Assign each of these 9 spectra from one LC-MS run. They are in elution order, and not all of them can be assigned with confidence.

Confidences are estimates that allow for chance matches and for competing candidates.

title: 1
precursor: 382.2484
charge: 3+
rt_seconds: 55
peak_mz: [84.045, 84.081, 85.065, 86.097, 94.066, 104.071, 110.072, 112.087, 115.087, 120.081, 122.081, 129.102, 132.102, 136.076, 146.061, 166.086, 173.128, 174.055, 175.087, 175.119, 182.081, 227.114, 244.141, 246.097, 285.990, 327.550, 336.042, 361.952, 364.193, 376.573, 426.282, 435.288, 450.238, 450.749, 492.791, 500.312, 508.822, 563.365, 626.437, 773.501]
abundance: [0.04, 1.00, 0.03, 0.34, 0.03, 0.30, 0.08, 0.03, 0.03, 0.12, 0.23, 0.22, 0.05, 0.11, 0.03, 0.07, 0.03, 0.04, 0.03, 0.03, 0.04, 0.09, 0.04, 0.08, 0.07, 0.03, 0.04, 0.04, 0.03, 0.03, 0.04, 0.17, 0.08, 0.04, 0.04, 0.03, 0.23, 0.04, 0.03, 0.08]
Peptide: KSRPIIKRF (firm)
Modified residues: none
Order taken from the database: S2-R3, P4-I5, I6-R8
Annotation: 166.086 is y1; 563.365 is y4; 773.501 is y6; 508.822 is y8(2+); 500.312 is y8-NH3(2+); 376.573 is parent-NH3(3+); 84.081 is imm. K-NH3; 86.097 is imm. L/I; 112.087 is imm. R-NH3; 120.081 is imm. F

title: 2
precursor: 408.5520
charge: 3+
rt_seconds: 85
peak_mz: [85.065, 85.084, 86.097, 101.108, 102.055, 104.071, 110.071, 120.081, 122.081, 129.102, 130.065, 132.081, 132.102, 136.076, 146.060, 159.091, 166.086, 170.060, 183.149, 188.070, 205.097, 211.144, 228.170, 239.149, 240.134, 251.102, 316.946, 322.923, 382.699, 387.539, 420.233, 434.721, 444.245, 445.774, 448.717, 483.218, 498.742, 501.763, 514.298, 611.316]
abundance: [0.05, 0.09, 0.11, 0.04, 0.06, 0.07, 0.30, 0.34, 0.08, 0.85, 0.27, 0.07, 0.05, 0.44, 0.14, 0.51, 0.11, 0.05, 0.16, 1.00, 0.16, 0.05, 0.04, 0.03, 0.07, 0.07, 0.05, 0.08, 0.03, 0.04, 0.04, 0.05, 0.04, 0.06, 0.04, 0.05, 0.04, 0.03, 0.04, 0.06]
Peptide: KVKEQKDYW (good)
Modified residues: none
Order taken from the database: K1-V2, K3-Y8
Annotation: 205.097 is y1; 498.742 is y7(2+); 228.170 is b2; 211.144 is b2-NH3; 420.233 is b7-NH3(2+); 501.763 is b8-NH3(2+); 101.108 is a1; 514.298 is internal-KEQK; 102.055 is imm. E; 136.076 is imm. Y; 159.091 is imm. W

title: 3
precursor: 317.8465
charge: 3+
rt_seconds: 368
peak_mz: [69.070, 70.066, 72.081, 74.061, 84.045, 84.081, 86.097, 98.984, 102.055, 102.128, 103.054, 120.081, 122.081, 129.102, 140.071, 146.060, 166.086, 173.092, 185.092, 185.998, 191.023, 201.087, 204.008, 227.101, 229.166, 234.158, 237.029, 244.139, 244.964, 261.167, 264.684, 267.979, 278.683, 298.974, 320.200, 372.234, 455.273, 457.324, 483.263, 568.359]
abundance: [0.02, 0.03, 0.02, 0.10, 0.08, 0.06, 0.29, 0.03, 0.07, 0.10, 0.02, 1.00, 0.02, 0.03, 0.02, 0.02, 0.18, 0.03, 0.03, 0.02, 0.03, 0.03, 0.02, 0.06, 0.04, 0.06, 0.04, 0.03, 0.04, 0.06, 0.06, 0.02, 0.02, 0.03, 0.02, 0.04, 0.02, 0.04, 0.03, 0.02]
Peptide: RSKIAETF (good)
Modified residues: none
Order taken from the database: R1-S2, I4-A5, E6-T7
Annotation: 166.086 is y1; 244.139 is b2; 372.234 is b3; 278.683 is b5(2+); 234.158 is b4-H2O(2+); 173.092 is internal-AE-CO; 201.087 is internal-AE; 74.061 is imm. T; 84.045 is imm. E-H2O; 84.081 is imm. K-NH3; 86.097 is imm. L/I; 102.055 is imm. E; 120.081 is imm. F

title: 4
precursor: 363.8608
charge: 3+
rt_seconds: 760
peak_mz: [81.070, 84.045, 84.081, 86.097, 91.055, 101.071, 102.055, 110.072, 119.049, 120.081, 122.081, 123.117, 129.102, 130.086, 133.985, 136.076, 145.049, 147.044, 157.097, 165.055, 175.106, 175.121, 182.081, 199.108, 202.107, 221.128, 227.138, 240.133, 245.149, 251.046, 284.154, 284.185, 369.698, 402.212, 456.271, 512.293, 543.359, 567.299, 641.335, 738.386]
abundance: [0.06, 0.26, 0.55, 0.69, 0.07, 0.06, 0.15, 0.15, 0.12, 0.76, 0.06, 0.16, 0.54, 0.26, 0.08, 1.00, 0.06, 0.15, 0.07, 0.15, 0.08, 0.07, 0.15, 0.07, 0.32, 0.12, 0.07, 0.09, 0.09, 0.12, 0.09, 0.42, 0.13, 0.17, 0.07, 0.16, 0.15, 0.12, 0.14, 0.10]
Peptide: RSHSVIVEY (good)
Modified residues: none
Order taken from the database: R1-V5, I6-E8
Annotation: 182.081 is y1; 567.299 is b5; 284.154 is b5(2+); 84.045 is imm. E-H2O; 86.097 is imm. L/I; 102.055 is imm. E; 110.072 is imm. H; 136.076 is imm. Y

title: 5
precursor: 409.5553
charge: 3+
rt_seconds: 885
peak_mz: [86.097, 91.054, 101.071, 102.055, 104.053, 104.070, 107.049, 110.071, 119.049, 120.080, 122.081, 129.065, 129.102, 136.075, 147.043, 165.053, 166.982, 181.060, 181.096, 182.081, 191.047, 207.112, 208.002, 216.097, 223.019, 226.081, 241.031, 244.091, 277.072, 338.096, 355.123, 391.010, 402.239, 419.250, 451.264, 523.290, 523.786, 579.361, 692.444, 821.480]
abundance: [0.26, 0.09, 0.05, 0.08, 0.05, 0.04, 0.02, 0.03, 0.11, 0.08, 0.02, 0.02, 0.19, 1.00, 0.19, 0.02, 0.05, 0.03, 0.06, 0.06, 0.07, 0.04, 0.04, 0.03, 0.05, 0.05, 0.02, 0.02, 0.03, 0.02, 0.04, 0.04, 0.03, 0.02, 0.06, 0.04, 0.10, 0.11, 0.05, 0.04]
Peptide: YQNEIKRLY (firm)
Modified residues: none
Order taken from the database: Y1-N3, R7-L8
Annotation: 182.081 is y1; 451.264 is y3; 579.361 is y4; 692.444 is y5; 821.480 is y6; 523.290 is b8(2+); 402.239 is y6-H2O(2+); 523.786 is y8-NH3(2+); 216.097 is internal-NE-CO; 226.081 is internal-NE-H2O; 244.091 is internal-NE; 86.097 is imm. L/I; 101.071 is imm. Q; 102.055 is imm. E; 136.075 is imm. Y

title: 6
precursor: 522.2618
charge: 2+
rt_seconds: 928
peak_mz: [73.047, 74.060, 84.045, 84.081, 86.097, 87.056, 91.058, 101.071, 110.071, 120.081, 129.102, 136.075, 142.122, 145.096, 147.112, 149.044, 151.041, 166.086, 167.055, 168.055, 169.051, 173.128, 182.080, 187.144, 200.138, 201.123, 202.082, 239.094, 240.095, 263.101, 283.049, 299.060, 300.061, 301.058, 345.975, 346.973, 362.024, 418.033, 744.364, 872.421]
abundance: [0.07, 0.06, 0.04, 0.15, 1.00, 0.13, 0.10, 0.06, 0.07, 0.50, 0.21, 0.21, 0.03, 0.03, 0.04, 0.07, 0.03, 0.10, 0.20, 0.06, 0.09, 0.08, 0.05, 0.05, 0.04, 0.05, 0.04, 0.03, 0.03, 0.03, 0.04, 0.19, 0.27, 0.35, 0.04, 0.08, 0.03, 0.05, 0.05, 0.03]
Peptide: ISAKSNYNF (fair)
Annotation: 166.086 is y1; 201.123 is b2; 263.101 is y2-NH3; 173.128 is a2; 200.138 is internal-AK; 202.082 is internal-SN; 84.081 is imm. K-NH3; 86.097 is imm. L/I; 87.056 is imm. N; 120.081 is imm. F; 136.075 is imm. Y

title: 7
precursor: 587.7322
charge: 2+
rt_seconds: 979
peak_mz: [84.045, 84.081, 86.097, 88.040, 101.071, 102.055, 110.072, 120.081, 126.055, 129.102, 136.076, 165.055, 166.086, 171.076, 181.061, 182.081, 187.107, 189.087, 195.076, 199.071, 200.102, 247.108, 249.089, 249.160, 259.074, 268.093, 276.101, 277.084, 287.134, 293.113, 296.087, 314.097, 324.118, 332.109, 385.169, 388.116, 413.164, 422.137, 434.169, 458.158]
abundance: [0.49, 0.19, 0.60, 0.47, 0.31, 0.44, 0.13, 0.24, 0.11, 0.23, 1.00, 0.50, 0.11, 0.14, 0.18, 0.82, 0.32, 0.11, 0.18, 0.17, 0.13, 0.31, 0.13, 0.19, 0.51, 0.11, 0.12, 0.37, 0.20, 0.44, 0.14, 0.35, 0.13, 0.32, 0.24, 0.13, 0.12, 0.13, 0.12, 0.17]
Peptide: ESDVSAQM[Oxidation]EY (good)
Modified residues: oxidation on M8
Order taken from the database: E1-D3, V4-Q7, M8-E9
Annotation: 182.081 is y1; 458.158 is y3; 332.109 is b3; 293.113 is y2-H2O; 199.071 is b2-H2O; 314.097 is b3-H2O; 413.164 is b4-H2O; 102.055 is a1; 189.087 is a2; 287.134 is internal-SAQ; 434.169 is internal-SAQM[Oxidation]; 84.045 is imm. E-H2O; 88.040 is imm. D; 101.071 is imm. Q; 136.076 is imm. Y

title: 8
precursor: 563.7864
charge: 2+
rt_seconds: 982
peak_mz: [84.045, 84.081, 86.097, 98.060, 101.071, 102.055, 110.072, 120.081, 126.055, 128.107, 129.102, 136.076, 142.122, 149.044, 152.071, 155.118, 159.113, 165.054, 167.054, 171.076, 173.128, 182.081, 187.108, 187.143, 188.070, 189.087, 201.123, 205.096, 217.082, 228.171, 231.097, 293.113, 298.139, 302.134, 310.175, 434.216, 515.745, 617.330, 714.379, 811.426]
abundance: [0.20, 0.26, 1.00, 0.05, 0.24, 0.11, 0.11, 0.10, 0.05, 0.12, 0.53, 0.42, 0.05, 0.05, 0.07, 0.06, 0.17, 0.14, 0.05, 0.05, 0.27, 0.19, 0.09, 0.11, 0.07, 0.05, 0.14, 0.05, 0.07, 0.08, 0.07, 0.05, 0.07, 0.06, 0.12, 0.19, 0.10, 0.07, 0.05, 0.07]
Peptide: VTDTVSDVKY (good)
Modified residues: none
Order taken from the database: V1-T2, T4-V8
Annotation: 182.081 is y1; 310.175 is y2; 811.426 is y7; 201.123 is b2; 298.139 is b3-H2O; 173.128 is a2; 302.134 is internal-VSD; 84.081 is imm. K-NH3; 136.076 is imm. Y

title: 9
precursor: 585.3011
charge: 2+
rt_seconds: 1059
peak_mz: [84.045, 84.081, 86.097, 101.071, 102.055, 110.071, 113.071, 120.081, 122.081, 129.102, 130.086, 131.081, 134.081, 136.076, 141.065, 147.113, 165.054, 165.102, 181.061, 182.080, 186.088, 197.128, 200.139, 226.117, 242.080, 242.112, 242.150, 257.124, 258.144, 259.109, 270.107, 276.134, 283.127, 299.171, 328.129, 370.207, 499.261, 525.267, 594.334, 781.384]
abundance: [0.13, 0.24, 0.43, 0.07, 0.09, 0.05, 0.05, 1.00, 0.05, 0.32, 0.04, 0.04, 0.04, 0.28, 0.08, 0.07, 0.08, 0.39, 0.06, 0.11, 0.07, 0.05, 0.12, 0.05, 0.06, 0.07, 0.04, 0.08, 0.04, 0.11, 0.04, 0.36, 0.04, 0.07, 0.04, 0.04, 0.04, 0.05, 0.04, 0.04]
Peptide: FQIGQAKNTY (firm)
Modified residues: none
Order taken from the database: F1-Q2, G4-A6, K7-N8
Annotation: 182.080 is y1; 283.127 is y2; 525.267 is y4; 781.384 is y7; 276.134 is b2; 259.109 is b2-NH3; 186.088 is internal-GQ; 200.139 is internal-AK; 242.150 is internal-QI; 257.124 is internal-GQA; 299.171 is internal-QIG; 370.207 is internal-IGQA; 84.045 is imm. Q-NH3; 84.081 is imm. K-NH3; 86.097 is imm. L/I; 101.071 is imm. Q; 120.081 is imm. F; 136.076 is imm. Y

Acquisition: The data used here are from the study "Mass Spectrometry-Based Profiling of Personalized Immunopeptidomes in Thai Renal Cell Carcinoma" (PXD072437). The sample was obtained from Homo sapiens. The sample: material: kidney tumour tissue; clinical group: renal cell carcinoma; extract: HLA class I immunopeptides (W6/32 immunoprecipitation); fraction: 1. Note that the peptides were measured with no protease digestion. Which instrument? Q Exactive HF.